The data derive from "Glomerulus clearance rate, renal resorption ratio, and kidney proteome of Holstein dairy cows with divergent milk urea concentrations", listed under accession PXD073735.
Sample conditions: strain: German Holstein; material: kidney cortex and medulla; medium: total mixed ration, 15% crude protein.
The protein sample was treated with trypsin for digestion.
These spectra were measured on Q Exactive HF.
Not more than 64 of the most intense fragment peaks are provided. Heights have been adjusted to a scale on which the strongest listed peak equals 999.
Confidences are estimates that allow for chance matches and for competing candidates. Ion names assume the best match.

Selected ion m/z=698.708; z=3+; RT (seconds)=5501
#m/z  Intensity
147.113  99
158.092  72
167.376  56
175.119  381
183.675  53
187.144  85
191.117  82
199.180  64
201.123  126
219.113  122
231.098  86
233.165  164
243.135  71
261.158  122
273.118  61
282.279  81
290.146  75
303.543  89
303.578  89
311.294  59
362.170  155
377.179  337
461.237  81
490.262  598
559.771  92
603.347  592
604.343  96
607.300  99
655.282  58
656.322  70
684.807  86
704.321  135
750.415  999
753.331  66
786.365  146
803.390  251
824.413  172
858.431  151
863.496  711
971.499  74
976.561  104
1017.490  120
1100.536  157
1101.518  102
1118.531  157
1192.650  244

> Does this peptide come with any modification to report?
Yes. Reportable: methylation on E3.

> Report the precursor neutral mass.
The m/z less the proton mass (1.00728), all multiplied by 3, is 2093.102 Da.

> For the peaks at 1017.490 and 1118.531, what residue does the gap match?
Gap: 101.041 | Match: threonine (T) | Residue mass: 101.048

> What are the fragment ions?
y1-NH3 158.09
y1 175.12
a2 191.12
internal LS 201.12
b2 219.11
internal LF-CO 233.17
internal E(+14.02)V 243.14
internal LF 261.16
y2-NH3 273.12
y2 290.15
b3 362.17
y3 377.18
b4 461.24
y4 490.26
y5 603.35
b6 704.32
y6 750.42
b7-NH3 786.37
b7 803.39
y7 863.50
b9 1017.49
b10-H2O 1100.54
b10-NH3 1101.52
b10 1118.53
y10 1192.65

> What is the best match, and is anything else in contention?
FAE(+14.02)VENVVDTILFLLSDR
Certainty: 90%

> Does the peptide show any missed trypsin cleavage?
The peptide contains none.

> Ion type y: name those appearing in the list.
y1, y2, y3, y4, y5, y6, y7 and y10.

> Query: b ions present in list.
b2, b3, b4, b6, b7, b9 and b10.

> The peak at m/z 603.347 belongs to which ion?
The ion at m/z 603.347 is y5, corresponding to the last 5 residues (LLSDR), charge 1+.